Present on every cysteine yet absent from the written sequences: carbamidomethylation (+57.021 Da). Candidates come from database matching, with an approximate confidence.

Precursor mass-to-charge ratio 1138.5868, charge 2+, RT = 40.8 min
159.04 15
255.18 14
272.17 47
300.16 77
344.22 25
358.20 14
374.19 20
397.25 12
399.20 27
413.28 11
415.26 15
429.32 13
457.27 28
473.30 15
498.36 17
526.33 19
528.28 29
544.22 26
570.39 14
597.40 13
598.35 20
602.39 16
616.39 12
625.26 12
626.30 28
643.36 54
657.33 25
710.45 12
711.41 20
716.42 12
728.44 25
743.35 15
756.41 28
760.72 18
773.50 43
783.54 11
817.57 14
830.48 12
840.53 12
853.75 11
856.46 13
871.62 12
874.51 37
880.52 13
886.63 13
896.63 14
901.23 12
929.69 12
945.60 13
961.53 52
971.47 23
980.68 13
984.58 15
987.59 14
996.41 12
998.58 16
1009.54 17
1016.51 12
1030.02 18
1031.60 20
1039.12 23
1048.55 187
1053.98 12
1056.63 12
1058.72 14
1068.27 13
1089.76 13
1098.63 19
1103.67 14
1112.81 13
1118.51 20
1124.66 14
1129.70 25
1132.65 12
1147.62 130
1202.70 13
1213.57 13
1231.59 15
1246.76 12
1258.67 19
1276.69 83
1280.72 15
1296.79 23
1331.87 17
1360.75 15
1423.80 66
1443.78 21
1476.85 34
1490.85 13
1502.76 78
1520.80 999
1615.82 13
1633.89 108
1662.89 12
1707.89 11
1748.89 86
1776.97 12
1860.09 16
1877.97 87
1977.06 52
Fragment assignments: 773.50 = y7, 874.51 = y8, 961.53 = y9, 1048.55 = y10, 1147.62 = y11, 1276.69 = y12, 1423.80 = y13, 1520.80 = y14, 1633.89 = y15, 1748.89 = y16, 1877.97 = y17, 1977.06 = y18, 300.16 = b2, 399.20 = b3, 528.28 = b4, 643.36 = b5, 457.27 = y4-NH3, 1502.76 = y14-H2O, 626.30 = b5-NH3, 272.17 = a2, 728.44 = a6
Interpretation: WLVEDLPFEVSSTGNQSVLR, confident
Modifications: none
Molecular formula: C102H158N26O33
Matched intensity: 65%
Bonds covered: 12 of 19
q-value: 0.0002
Observed mass: 2275.159 Da
Residues the ladder does not order: W1-L2, G14-R20

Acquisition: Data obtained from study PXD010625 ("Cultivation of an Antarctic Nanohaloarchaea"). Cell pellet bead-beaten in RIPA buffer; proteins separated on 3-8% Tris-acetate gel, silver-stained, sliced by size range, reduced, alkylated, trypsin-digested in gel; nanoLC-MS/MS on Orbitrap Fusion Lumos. Conditions of this sample: run type: fraction series; organism: Candidatus Nanohaloarchaeum antarcticus with Halorubrum lacusprofundi (enrichment co-culture); material: cells (whole cell protein extract); extract: SDS-PAGE gel slice, in-gel trypsin digest; fraction: gel slice below 52 kDa. Proteolytic enzyme: trypsin. Instrument used: Orbitrap Fusion Lumos. MS2 resolution: low (0.5 m/z tolerance).